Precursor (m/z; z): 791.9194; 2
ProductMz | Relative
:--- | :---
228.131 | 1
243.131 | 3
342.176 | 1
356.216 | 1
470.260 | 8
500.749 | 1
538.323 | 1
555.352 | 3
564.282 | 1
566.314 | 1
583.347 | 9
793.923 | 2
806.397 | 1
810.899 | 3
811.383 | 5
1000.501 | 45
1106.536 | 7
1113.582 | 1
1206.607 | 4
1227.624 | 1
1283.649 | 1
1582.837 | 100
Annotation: p at 1582.837, y9 at 1000.501, b5 at 583.347, b4 at 470.260, b2 at 243.131, a5 at 555.352, y10 at 1113.582, y11 at 1227.624, b3 at 356.216, b5-NH3 at 566.314, y9++ at 500.749
Possible identities:
1. LELNIPEDVNEAVK 90%
Elemental formula: C69H115N17O25
Precursor error: -0.5 ppm
Precursor neutral mass: 1581.824 Da
Order not fixed by the main ion series: L1-E2, P6-K14

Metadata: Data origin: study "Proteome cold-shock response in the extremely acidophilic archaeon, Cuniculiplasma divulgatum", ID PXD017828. The biological source of the sample is Cuniculiplasma divulgatum. The study asks how the acidophilic archaeon Cuniculiplasma divulgatum responds to a short cold shock. Triplicate exponential cultures grown at 37 °C were split; one half was placed at 0 °C for 3 h while the other half stayed at 37 °C, and intracellular proteomes were compared by label-free quantification. Sample details: strain: S5 (JCM 30642T); material: cells; medium: modified DSMZ medium 88. Protease used: trypsin.